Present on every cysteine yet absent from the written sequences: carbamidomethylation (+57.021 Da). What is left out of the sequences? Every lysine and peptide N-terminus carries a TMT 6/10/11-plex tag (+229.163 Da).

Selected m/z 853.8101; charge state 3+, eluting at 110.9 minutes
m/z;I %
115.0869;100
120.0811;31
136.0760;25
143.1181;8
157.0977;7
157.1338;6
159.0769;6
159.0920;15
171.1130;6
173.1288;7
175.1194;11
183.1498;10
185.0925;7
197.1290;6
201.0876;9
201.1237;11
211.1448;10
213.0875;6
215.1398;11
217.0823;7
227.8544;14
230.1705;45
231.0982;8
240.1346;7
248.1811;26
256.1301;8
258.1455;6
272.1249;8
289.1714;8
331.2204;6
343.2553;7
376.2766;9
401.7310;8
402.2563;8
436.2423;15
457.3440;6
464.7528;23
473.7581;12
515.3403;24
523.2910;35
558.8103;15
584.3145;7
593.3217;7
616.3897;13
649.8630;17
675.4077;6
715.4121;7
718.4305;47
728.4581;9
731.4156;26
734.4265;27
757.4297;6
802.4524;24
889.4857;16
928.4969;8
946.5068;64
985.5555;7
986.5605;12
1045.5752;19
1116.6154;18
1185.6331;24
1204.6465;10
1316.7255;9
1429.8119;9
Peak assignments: 928.4969 y9; 331.2204 b1; 402.2563 b2; 515.3403 b3; 616.3897 b4; 731.4156 b5; 802.4524 b6; 889.4857 b7; 946.5068 b8; 1045.5752 b9; 1116.6154 b10; 1316.7255 b12; 1429.8119 b13; 211.1448 y2-18; 1185.6331 b11-18; 240.1346 internal VAS-18; 258.1455 internal VAS; 272.1249 internal AEA; 230.1705 whole tag
Sequence: TAITDASGVASLLTTAEAVVTEIP
ID confidence: probable, 90%
Molecular formula: C109[13C]4H192N25[15N]O40; Error: +7.5 ppm; Intensity explained: 35%; Bond coverage: 13 of 23; Source protein: Heat shock protein 60A (Hsp60A, O02649); Residues: 523-546; Measured neutral mass: 2558.408 Da; Order not fixed by the main ion series: S11-L12, A16-P24

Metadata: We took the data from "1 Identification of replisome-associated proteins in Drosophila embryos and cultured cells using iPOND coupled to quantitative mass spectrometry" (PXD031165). The sample analysed here came from Drosophila melanogaster. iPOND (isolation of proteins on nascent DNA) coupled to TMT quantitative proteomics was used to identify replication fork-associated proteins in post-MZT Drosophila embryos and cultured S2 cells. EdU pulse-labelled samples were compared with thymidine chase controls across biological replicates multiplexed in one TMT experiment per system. EdU pulse (about 10 min) or thymidine chase (30 min), formaldehyde fixation, click biotinylation, streptavidin capture; trypsin digestion, TMT10plex labelling, MudPIT LC-MS/MS on Exploris 480 (embryos) or Q Exactive HF (S2 cells), Proteome Discoverer search results. The digesting enzyme was trypsin. These are HCD spectra.